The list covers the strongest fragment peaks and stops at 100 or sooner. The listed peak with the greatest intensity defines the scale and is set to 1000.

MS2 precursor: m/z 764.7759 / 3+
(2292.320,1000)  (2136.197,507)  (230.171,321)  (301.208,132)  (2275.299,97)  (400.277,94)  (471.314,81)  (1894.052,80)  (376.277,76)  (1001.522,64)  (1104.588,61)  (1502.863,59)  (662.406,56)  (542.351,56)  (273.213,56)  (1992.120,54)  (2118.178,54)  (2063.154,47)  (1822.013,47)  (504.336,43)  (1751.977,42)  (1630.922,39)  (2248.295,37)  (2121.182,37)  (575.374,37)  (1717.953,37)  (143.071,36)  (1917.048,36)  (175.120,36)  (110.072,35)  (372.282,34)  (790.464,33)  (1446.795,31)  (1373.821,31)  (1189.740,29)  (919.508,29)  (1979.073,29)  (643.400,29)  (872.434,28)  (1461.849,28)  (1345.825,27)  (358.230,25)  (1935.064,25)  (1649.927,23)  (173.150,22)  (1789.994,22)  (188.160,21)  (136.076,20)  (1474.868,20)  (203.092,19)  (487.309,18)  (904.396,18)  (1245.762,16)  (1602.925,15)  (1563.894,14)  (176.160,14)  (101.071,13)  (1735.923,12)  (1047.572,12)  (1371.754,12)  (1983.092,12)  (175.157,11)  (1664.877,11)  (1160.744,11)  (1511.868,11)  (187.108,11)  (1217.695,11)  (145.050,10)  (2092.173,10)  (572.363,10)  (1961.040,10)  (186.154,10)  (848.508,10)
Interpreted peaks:
y1 +K[+229.1629]	376.277
y2 +Q	504.336
y3 +A	575.374
y4 +S	662.406
y5 +Q	790.464
y6 +E	919.508
y7 +Q	1047.572
y8 +G	1104.588
y9 +K[+229.1629]	1461.849
y11 +ST	1649.927
y13 +AT	1822.013
y15 +VA	1992.120
b1 +[+229.1629]-A	301.208
b2 +V	400.277
b3 +A	471.314
b4 +A	542.351
b5 +T	643.400
b9	1245.762
b10 +Q	1373.821
b11 +E	1502.863
b12 +Q	1630.922
b13 +S	1717.953
b15 +AQ	1917.048
y2-NH3	487.309
a1	273.213
a2	372.282
a10	1345.825
a11	1474.868
a12	1602.925
precursor	2292.320
imm(Q)	101.071
cleaved tag	230.171
Suggested sequence: [+229.1629]-AVAATSTK[+229.1629]GQEQSAQK[+229.1629]
Estimated probability: 0.99
Chemical formula: C89[13C]12H173N24[15N]3O32; Monoisotopic mass: 2291.3054 Da; Matched intensity: 63%; Bonds covered: 14 of 15; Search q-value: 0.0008; Species: Homo sapiens; Observed mass: 2291.306 Da

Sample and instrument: The sample derives from Homo sapiens. Sample conditions: strain: iPSC line with NKX2-1 GFP and SFTPC tdTomato reporters; material: iPSC-derived alveolar epithelial type 2 cells; genotype: doxycycline-inducible KRAS G12D in AAVS1; extract: whole proteome; tmt mix: doxycycline vs vehicle. Proteolysis: trypsin. Instrument used: Q Exactive HF-X. Fragments with a clear isotope pattern were recalculated as singly charged ions.